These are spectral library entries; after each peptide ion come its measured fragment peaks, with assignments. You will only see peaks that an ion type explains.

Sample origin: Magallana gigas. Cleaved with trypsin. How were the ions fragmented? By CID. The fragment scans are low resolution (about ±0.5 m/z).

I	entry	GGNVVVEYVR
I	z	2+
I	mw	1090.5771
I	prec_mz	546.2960
ProductMz|abundance|assignment
764.5|100|y_6
665.4|74|y_5
427.2|29|b_5
328.1|28|b_4
566.4|26|y_4
410.2|21|b_5-NH3
526.3|20|b_6
300.2|19|a_4
437.4|16|y_3
537.3|14|p-H2O^2+
917.4|11|b_9
655.4|9|b_7
818.3|8|b_8
274.3|7|y_2
638.3|6|b_7-NH3
175.2|6|y_1
229.2|5|b_3
863.5|4|y_7
900.5|3|b_9-NH3
846.5|3|y_7-NH3
801.4|3|b_8-NH3
864.5|2|y_7 isotope
Probability: 99%

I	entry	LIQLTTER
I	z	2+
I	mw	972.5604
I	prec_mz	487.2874
ProductMz|abundance|assignment
747.5|100|y_6
619.4|38|y_5
478.5|31|p-H2O^2+
374.3|30|y_6^2+
506.3|28|y_4
365.3|21|y_6-H2O^2+
227.1|20|b_2
468.2|17|b_4
405.3|14|y_3
199.1|12|a_2
355.2|12|b_3
569.5|5|b_5
304.3|5|y_2
729.5|3|y_6-H2O
175.2|2|y_1
601.4|2|y_5-H2O
748.6|2|y_6 isotope
Probability: 99%

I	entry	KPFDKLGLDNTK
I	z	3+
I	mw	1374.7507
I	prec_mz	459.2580
ProductMz|abundance|assignment
624.6|100|y_11^2+
615.7|12|b_11^2+ or y_11-H2O^2+
450.1|12|b_8^2+
647.4|9|y_6
453.7|9|p-H2O^3+
576.1|9|y_10^2+
362.3|4|y_3
365.4|4|b_6^2+
445.1|4|y_8^2+
508.1|3|b_9^2+
648.4|3|y_6 isotope
477.4|3|y_4
488.4|2|b_4
760.5|2|y_7
Probability: 99%